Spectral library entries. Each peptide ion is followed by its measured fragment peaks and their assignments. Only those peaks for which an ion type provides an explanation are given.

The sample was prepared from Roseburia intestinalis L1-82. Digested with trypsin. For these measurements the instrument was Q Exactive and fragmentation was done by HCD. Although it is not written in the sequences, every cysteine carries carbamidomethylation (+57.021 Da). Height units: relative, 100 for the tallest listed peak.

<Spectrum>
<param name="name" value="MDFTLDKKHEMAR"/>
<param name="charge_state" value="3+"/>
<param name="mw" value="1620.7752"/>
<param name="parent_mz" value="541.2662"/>
<MZ>120.081 175.119 219.079 246.156 247.074 322.152 330.165 346.139 364.149 377.196 450.248 506.239 507.762 564.304 605.821 614.826 643.298 679.353 679.856 688.361 745.872 746.376 754.368 771.392 899.487 1014.517</MZ>
<i>87 47 37 6 73 22 9 24 22 26 29 43 25 43 8 61 100 6 9 67 44 50 7 48 24 25</i>
<label>"F immonium" "y1" "a2" "y2" "b2" "y5^2+" "int TLD" "int DFT-H2O" "int DFT" "y3" "y7^2+" "y4" "y8^2+" "y9^2+" "y10-H2O^2+" "y10^2+" "y5" "y11-H2O^2+" "y11-H2O^2+ isotope" "y11^2+" "y12^2+" "y12^2+ isotope" "y6-NH3" "y6" "y7" "y8"</label>
</Spectrum>
Confidence: near certain, 99%

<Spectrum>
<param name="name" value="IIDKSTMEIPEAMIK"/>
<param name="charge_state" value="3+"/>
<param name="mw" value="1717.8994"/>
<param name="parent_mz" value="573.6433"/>
<MZ>129.102 130.086 147.113 199.180 227.175 260.197 298.139 344.688 357.213 391.237 429.180 449.170 462.274 542.267 591.317 640.368 658.370 688.369 789.420 801.453 900.444 918.451</MZ>
<i>43 15 28 44 15 14 56 43 6 8 42 6 22 13 14 5 5 100 7 6 5 26</i>
<label>"y1-H2O" "y1-NH3" "y1" "a2" "b2" "y2" "int PEA" "y6^2+" "int IDK" "y3" "int PEAM" "int STME" "y4" "int PEAMI" "y5" "b6-H2O" "b6" "y6" "b7" "y7" "b8-H2O" "b8"</label>
</Spectrum>
Confidence: near certain, 99%

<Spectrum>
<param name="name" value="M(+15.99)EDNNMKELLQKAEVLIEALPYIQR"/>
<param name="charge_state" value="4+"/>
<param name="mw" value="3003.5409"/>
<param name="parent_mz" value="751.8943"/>
<MZ>211.144 213.087 213.159 215.139 227.175 233.128 242.149 243.134 249.090 261.123 277.085 286.151 300.155 303.177 314.171 338.692 342.202 374.206 413.240 416.261 428.252 484.313 502.267 579.324 620.198 659.348 676.377 789.461 845.893 860.496 895.427 942.544 951.968 989.542 1073.021 1073.531 1121.462 1362.593</MZ>
<i>3 1 7 7 7 6 5 8 3 7 3 3 4 1 3 21 3 4 1 13 3 1 2 13 3 6 100 9 1 7 3 5 6 8 2 2 4 6</i>
<label>"int LP" "b2-CH4SO" "int VL" "int EL-CO" "int LL" "int PY-CO" "int LQ" "int EL" "a2" "int PY" "b2" "y2-NH3" "int AEV" "y2" "int IEA" "y5^2+" "int EVL" "int LPY" "int AEVL" "y3" "int KAEV" "int KELL" "int MKEL" "y4" "b5" "y5-NH3" "y5" "y6" "b14^2+" "y7" "b15^2+" "y16^2+" "b16^2+" "y8" "b18^2+" "b18^2+ isotope" "b9" "b11"</label>
</Spectrum>
Confidence: near certain, 98%

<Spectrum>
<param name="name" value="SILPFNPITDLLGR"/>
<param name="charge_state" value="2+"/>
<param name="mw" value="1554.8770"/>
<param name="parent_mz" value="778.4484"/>
<MZ>120.081 158.092 171.113 173.128 175.119 183.149 187.144 199.181 201.123 211.144 212.103 215.114 215.139 217.133 227.176 232.140 245.128 262.118 296.197 314.207 325.187 330.166 345.224 358.213 359.171 411.261 442.764 458.308 472.255 499.786 500.287 540.306 569.310 573.335 613.334 613.835 621.845 674.382 678.387 787.469 867.494 884.520 980.555 981.532 998.563 1145.631 1242.684 1355.772</MZ>
<i>14 2 1 74 6 7 3 1 76 9 1 1 1 47 1 9 41 6 3 9 4 1 8 3 55 2 9 21 5 3 3 3 1 9 3 3 18 21 9 7 3 100 1 4 45 21 84 5</i>
<label>"F immonium" "y1-NH3" "int LG" "a2" "y1" "int LP-CO" "int IT-CO" "int IL-CO" "b2" "int LP" "int NP" "y2-NH3" "int IT" "int PF-CO" "int IL" "y2" "int PF" "int FN" "b3-H2O" "b3" "int NPI" "int ITD" "y3" "int LPF" "int PFN" "b4" "y8^2+" "y4" "int LPFN" "y9^2+" "y9^2+ isotope" "int PITDL" "int PFNPI" "y5" "y11-NH3^2+" "y11-NH3^2+ isotope" "y11^2+" "y6" "y12^2+" "y7" "y8-NH3" "y8" "y9-H2O" "y9-NH3" "y9" "y10" "y11" "y12"</label>
</Spectrum>
Confidence: near certain, 99%

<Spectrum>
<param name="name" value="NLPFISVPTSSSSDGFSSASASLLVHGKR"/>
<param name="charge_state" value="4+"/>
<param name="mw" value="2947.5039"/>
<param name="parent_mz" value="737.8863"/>
<MZ>207.113 217.097 217.133 228.134 233.165 235.107 245.128 260.087 261.160 268.129 286.138 325.187 358.212 360.235 445.245 455.285 472.255 497.294 534.320 544.313 569.840 596.363 613.356 613.855 654.360 656.870 709.446 726.697 730.407 753.430 758.914 771.442 816.430 822.529 859.943 903.462 909.562 946.977 980.600 981.485 990.493 1041.015 1067.630 1080.539 1089.542 1138.671 1225.703 1312.733 1516.828 1517.834</MZ>
<i>7 11 51 47 7 8 100 7 7 20 10 18 47 36 34 7 11 60 11 25 10 39 11 15 7 38 28 19 12 11 33 10 26 13 29 21 40 19 24 7 27 15 36 19 56 20 17 24 10 11</i>
<label>"int FS-CO" "int FS-H2O" "int PF-CO" "b2" "int FI-CO" "int FS" "int PF" "int SDG" "int FI" "int PTS-H2O" "int PTS" "b3" "int LPF" "y3" "int PFIS" "y8^2+" "b4" "y4" "y10^2+" "int PFISV" "y11^2+" "y5" "y12^2+" "y12^2+ isotope" "b6-H2O" "y13^2+" "y6" "y22^3+" "y14^2+" "b7-H2O" "y15^2+" "b7" "y16^2+" "y7" "y17^2+" "y18^2+" "y8" "y19^2+" "y9" "y20-H2O^2+" "y20^2+" "y21^2+" "y10" "y22-H2O^2+" "y22^2+" "y11" "y12" "y13" "y15" "y15 isotope"</label>
</Spectrum>
Confidence: near certain, 99%

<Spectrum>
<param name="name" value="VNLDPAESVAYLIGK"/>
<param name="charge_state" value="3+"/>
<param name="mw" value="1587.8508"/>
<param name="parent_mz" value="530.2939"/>
<MZ>129.102 130.086 136.076 141.102 143.118 147.113 159.113 169.097 171.113 186.124 187.108 197.092 199.180 200.139 201.123 204.134 207.113 213.087 214.118 227.175 228.134 229.118 235.108 240.134 249.160 258.145 277.155 284.123 298.140 317.218 327.203 334.177 343.161 348.192 385.171 397.208 413.166 421.208 425.201 430.303 442.229 447.261 539.284 593.365 610.320 664.402 739.359 763.470 808.383 826.393 850.504 961.534 979.547</MZ>
<i>31 8 46 22 4 18 41 42 8 17 19 13 22 8 4 79 22 7 64 9 17 3 46 13 11 11 22 17 46 61 4 13 19 46 16 5 7 8 3 27 38 3 23 41 25 100 14 14 17 15 20 3 11</i>
<label>"y1-H2O" "y1-NH3" "Y immonium" "int PA-CO" "int VA-CO" "y1" "y3^2+" "int PA" "int VA" "a2" "y2-NH3" "b2-NH3" "int LI-CO" "int NL-CO" "int LD-CO" "y2" "int AY-CO" "int DP" "b2" "int LI" "int NL" "int LD" "int AY" "int SVA-H2O" "int YL-CO" "int SVA" "int YL" "int DPA" "int PAE" "y3" "b3" "int VAY" "int NLD" "int AYL" "int PAES" "int LDPA" "int DPAE" "int SVAY" "b4-NH3" "y4" "b4" "int VAYL" "b5" "y5" "b6" "y6" "b7" "y7" "b8-H2O" "b8" "y8" "y9-H2O" "y9"</label>
</Spectrum>
Confidence: near certain, 99%